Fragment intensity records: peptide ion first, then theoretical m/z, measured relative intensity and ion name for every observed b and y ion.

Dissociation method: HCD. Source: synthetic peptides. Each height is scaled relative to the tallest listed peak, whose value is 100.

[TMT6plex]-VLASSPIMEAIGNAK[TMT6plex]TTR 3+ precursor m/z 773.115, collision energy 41
• 175.119;38 "y1"
• 276.167;8 "y2"
• 329.239;96 "b1"
• 377.214;7 "y3"
• 403.258;4 "y5²⁺"
• 442.323;66 "b2"
• 488.790;14 "y7²⁺"
• 513.360;53 "b3"
• 545.333;7 "y8²⁺"
• 580.851;21 "y9²⁺"
• 600.392;48 "b4"
• 645.372;7 "y10²⁺"
• 687.424;100 "b5"
• 710.893;8 "y11²⁺"
• 734.472;5 "y4"
• 784.477;6 "b6"
• 805.509;8 "y5"
• 815.961;22 "y13²⁺"
• 859.477;9 "y14²⁺"
• 897.561;51 "b7"
• 902.993;9 "y15²⁺"
• 919.552;8 "y6"
• 938.512;8 "y16²⁺"
• 976.574;58 "y7"
• 995.054;7 "y17²⁺"
• 1028.601;10 "b8"
• 1089.658;21 "y8"
• 1157.644;9 "b9"
• 1160.695;27 "y9"
• 1228.681;6 "b10"
• 1289.737;20 "y10"
• 1420.778;16 "y11"
• 1630.915;7 "y13"

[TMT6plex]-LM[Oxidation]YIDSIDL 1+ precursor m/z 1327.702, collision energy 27
• 343.254;25 "b1"
• 490.290;20 "b2"
• 653.353;29 "b3"
• 766.437;48 "b4"
• 881.464;100 "b5"
• 968.496;39 "b6"
• 985.455;4 "y8"
• 1081.580;67 "b7"
• 1196.607;82 "b8"

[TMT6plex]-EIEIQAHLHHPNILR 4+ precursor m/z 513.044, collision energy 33
• 175.119;17 "y1"
• 288.203;8 "y2"
• 296.172;2 "y7³⁺"
• 306.695;100 "y5²⁺"
• 359.213;12 "b1"
• 375.224;15 "y6²⁺"
• 379.553;12 "y9³⁺"
• 401.287;17 "y3"
• 403.232;4 "y10³⁺"
• 434.245;2 "b9³⁺"
• 443.754;10 "y7²⁺"
• 445.918;2 "y11³⁺"
• 472.297;23 "b2"
• 479.932;4 "b10³⁺"
• 483.613;4 "y12³⁺"
• 500.296;10 "y8²⁺"
• 515.330;35 "y4"
• 525.793;33 "b7²⁺"
• 550.297;4 "b12³⁺"
• 568.825;27 "y9²⁺"
• 582.335;27 "b8²⁺"
• 601.339;83 "b3"
• 604.344;35 "y10²⁺"
• 612.383;71 "y5"
• 650.864;40 "b9²⁺"
• 668.373;10 "y11²⁺"
• 714.424;23 "b4"
• 719.394;19 "b10²⁺"
• 724.915;2 "y12²⁺"
• 749.442;17 "y6"
• 842.482;10 "b5"
• 886.501;12 "y7"
• 913.519;10 "b6"
• 999.585;4 "y8"
• 1050.578;4 "b7"
• 1163.662;4 "b8"

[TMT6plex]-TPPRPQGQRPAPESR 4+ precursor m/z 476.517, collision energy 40
• 175.119;35 "y1"
• 244.627;10 "y4²⁺"
• 262.151;100 "y2"
• 328.672;2 "y6²⁺"
• 331.218;96 "b1"
• 341.216;25 "b4²⁺"
• 389.742;1 "b5²⁺"
• 391.194;9 "y3"
• 406.722;2 "y7²⁺"
• 408.214;4 "y11³⁺"
• 416.577;12 "b9³⁺"
• 428.271;2 "b2"
• 448.928;3 "b10³⁺"
• 453.772;16 "b6²⁺"
• 470.752;2 "y8²⁺"
• 472.607;11 "b11³⁺"
• 482.282;15 "b7²⁺"
• 488.246;64 "y4"
• 492.599;4 "y13³⁺"
• 499.262;17 "y9²⁺"
• 504.958;3 "b12³⁺"
• 524.950;22 "y14³⁺"
• 546.312;22 "b8²⁺"
• 547.972;13 "b13³⁺"
• 559.283;17 "y5"
• 563.292;15 "y10²⁺"
• 576.983;6 "b14³⁺"
• 611.818;62 "y11²⁺"
• 656.336;74 "y6"
• 738.395;1 "y13²⁺"
• 786.921;3 "y14²⁺"

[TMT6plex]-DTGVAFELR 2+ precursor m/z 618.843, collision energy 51
• 175.119;97 "y1"
• 288.203;53 "y2"
• 345.197;40 "b1"
• 417.246;2 "y3"
• 446.245;21 "b2"
• 503.266;100 "b3"
• 564.314;3 "y4"
• 602.335;82 "b4"
• 635.351;4 "y5"
• 673.372;38 "b5"
• 734.420;1 "y6"
• 791.441;4 "y7"
• 820.440;3 "b6"
• 892.489;7 "y8"

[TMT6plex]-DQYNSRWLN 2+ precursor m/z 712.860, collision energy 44
• 133.061;9 "y1"
• 345.197;100 "b1"
• 473.256;67 "b2"
• 497.251;14 "b6²⁺"
• 588.325;4 "y4"
• 590.291;3 "b7²⁺"
• 636.319;30 "b3"
• 675.357;5 "y5"
• 750.362;25 "b4"
• 837.394;12 "b5"
• 952.464;2 "y7"
• 1080.522;8 "y8"
• 1179.574;1 "b7"